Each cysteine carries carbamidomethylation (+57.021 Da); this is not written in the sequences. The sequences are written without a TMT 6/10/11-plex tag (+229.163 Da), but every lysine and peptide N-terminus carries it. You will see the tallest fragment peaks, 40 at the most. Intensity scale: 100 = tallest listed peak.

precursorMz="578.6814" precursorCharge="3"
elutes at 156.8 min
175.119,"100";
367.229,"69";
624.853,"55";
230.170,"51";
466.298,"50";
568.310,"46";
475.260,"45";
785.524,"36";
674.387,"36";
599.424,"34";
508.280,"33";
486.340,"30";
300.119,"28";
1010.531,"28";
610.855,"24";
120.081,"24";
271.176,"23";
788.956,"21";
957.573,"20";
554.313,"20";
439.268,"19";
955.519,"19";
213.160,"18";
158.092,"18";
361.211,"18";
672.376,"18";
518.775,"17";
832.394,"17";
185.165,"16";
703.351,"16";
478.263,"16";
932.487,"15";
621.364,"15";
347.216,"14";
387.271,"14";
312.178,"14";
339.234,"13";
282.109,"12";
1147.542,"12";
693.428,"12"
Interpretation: MFLRGDSVIVVLR - high, 99%
Modifications: only the fixed ones
Error: -0.1 ppm
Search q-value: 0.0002
From protein: Small nuclear ribonucleoprotein Sm D2 (SNRPD2, P62316)
Residues: 99-111
Neutral mass: 1733.022 Da
Explained peaks:
mz,ion
120.081,immonium F
158.092,y(1)-NH3
175.119,y(1)
185.165,internal-VI-CO
213.160,internal-VI
230.170,intact tag
271.176,y(2)-NH3
361.211,b(1)
387.271,y(3)
475.260,b(6)(2+)
486.340,y(4)
508.280,b(2)
518.775,b(7)(2+)
568.310,b(8)(2+)
599.424,y(5)
621.364,b(3)
624.853,b(9)(2+)
674.387,b(10)(2+)
785.524,y(7)
932.487,b(6)-NH3
957.573,y(9)
Likely interfering peptide: HVINFDLPSDIEEYVHR [z=4] - y(2) 312.178, b(2) 466.298, b(4) 693.428, y(5) 703.351, y(6) 832.394, b(6) 955.519, y(9) 1147.542

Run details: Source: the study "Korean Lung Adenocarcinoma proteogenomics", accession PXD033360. The sample was sourced from Homo sapiens. Experimental condition: material: lung tissue; clinical group: never-smoker lung adenocarcinoma without EGFR or ALK alteration; extract: tryptic peptides, high-pH reversed-phase fraction, global proteome; fraction: 4. The peptides result from digestion with trypsin. MS instrument: Q Exactive | fragmentation: HCD.